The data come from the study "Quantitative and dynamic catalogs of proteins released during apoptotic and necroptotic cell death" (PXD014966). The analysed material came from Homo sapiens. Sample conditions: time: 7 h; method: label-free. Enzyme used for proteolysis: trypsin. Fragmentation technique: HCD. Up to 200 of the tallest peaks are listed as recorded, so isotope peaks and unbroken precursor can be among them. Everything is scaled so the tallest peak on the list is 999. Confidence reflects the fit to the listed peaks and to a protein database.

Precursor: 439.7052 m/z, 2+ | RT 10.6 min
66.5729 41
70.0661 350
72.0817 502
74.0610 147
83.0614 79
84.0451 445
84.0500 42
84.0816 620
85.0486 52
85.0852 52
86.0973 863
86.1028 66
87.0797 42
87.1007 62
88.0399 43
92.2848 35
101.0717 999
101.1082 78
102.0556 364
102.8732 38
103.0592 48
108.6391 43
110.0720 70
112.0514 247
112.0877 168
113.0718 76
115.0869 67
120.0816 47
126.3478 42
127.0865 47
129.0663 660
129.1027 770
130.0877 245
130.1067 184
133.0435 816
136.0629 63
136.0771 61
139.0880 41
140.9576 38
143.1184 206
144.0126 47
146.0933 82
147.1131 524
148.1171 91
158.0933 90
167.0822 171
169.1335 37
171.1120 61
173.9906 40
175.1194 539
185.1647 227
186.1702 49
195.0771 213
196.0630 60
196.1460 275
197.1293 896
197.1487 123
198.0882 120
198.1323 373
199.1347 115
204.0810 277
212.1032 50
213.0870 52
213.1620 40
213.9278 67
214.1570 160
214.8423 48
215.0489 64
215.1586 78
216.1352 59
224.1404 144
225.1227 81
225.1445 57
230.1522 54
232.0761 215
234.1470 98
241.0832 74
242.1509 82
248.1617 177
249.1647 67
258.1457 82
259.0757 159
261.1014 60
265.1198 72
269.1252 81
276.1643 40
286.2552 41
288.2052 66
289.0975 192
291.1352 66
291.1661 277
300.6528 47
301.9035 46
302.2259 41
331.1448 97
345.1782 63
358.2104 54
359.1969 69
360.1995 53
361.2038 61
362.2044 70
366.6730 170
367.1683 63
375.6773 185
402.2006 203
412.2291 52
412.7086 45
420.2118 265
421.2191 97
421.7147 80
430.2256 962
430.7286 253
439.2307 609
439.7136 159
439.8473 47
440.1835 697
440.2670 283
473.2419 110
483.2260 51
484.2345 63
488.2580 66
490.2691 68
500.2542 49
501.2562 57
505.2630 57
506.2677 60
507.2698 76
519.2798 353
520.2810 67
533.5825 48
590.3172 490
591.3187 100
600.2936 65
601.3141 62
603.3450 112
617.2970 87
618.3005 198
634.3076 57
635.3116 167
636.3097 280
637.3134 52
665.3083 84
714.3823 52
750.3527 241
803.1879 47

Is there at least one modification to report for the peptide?
The answer is yes: carbamidomethylation on C3.

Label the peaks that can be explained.
- immonium V, 72.0817
- immonium E-18, 84.0451
- immonium K-17, 84.0816
- immonium E-18 13C, 85.0486
- immonium K-17 13C, 85.0852
- a2, 101.0717
- immonium K, 101.1082
- immonium E, 102.0556
- immonium E 13C, 103.0592
- b2, 129.0663
- y1-18, 129.1027
- y1-17, 130.0877
- y1-18 13C, 130.1067
- immonium C(cam), 133.0435
- y1, 147.1131
- y1 13C, 148.1171
- y2-18, 216.1352
- y2, 234.1470
- a3, 261.1014
- b3, 289.0975
- y3, 291.1661
- internal C(+57.02)AV, 331.1448
- y7-18^2, 366.6730
- y7-17^2, 367.1683
- y7^2, 375.6773
- y4-18, 402.2006
- y4, 420.2118
- y4 13C, 421.2191
- y5, 519.2798
- y5 13C, 520.2810
- y6, 590.3172
- y6 13C, 591.3187
- y7, 750.3527

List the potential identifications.
GAC(+57.02)AVEGSK
Chance of being right: 0.99